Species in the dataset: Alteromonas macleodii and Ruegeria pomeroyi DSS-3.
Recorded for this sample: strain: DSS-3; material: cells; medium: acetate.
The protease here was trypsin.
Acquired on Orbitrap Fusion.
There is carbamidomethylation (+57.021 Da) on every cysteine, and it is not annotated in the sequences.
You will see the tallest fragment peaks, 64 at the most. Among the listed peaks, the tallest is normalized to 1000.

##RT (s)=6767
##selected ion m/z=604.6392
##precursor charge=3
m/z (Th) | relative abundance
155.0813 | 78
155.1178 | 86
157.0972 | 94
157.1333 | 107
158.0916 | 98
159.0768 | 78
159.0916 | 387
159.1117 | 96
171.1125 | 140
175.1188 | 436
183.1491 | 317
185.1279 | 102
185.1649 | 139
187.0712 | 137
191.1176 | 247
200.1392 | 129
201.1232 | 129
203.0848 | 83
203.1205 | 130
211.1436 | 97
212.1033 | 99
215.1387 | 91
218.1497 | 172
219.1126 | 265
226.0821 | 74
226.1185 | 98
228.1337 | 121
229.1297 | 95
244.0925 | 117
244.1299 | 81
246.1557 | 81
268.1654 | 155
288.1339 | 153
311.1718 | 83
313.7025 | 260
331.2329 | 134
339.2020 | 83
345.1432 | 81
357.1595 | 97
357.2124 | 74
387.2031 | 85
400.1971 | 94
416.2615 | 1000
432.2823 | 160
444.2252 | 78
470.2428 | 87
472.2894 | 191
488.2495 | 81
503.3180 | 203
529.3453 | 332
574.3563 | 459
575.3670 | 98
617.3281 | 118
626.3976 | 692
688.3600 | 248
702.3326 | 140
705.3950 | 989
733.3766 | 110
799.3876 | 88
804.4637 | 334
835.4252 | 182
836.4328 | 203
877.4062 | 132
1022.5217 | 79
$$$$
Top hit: FASVGATENMVMAATLAK
Estimated confidence: 99%
Monoisotopic mass: 1810.8957 Da; Precursor error: +0.0 ppm; From protein: UDP-N-acetylglucosamine 1-carboxyvinyltransferase (murA, Q5LL90); Neutral mass: 1810.896 Da
What each peak is: 191.1176 -> a2; 200.1392 -> y2-H2O; 201.1232 -> y2-NH3; 218.1497 -> y2; 219.1126 -> b2; 226.1185 -> int SVG-H2O; 228.1337 -> int VGA; 244.1299 -> int SVG; 288.1339 -> b3-H2O; 331.2329 -> y3; 345.1432 -> int TEN; 357.2124 -> int AATL; 387.2031 -> b4-H2O; 432.2823 -> y4; 444.2252 -> b5-H2O; 503.3180 -> y5; 574.3563 -> y6; 705.3950 -> y7; 804.4637 -> y8; 877.4062 -> b9